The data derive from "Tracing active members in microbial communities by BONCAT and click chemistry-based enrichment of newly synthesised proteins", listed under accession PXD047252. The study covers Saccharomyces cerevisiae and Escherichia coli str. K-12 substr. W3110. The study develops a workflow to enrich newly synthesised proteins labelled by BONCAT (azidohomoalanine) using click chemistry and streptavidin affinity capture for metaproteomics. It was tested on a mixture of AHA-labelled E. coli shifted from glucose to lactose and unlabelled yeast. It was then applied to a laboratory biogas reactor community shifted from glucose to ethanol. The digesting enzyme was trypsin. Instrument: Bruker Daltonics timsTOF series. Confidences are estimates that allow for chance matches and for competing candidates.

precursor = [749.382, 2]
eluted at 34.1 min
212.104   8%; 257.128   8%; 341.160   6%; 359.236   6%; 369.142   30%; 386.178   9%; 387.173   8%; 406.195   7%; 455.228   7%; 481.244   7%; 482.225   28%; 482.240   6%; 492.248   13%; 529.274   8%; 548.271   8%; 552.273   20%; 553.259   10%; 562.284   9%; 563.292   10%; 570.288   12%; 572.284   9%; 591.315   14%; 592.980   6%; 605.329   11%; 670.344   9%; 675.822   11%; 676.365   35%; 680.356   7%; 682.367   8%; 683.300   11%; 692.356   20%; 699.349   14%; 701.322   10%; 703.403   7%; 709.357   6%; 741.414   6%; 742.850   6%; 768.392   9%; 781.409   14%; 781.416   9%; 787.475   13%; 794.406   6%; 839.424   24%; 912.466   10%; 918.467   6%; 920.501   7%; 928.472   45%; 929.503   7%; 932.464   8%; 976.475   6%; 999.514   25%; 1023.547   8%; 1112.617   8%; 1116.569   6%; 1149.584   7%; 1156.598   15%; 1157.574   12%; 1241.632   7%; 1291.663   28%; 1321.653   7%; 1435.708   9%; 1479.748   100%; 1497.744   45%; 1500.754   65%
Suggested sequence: QQEIAFTDKLYAA
Est. probability: 0.99
PTMs: none | Chemical formula: C68H104N16O22 | Theoretical neutral mass: 1496.7511 Da | Explained intensity: 30% | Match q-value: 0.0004 | Neutral mass: 1496.749 Da | Cleavage: one end was not made by the enzyme | Residues whose order the peaks leave open: D8-A13
Peaks accounted for: 680.356 (y6), 781.409 (y7), 928.472 (y8), 999.514 (y9), 1112.617 (y10), 1241.632 (y11), 257.128 (b2), 570.288 (b5), 369.142 (b3-NH3), 481.244 (b4-H2O), 482.225 (b4-NH3), 552.273 (b5-H2O), 553.259 (b5-NH3), 699.349 (b6-H2O), 1156.598 (b10-H2O), 1157.574 (b10-NH3), 492.248 (internal FTDK)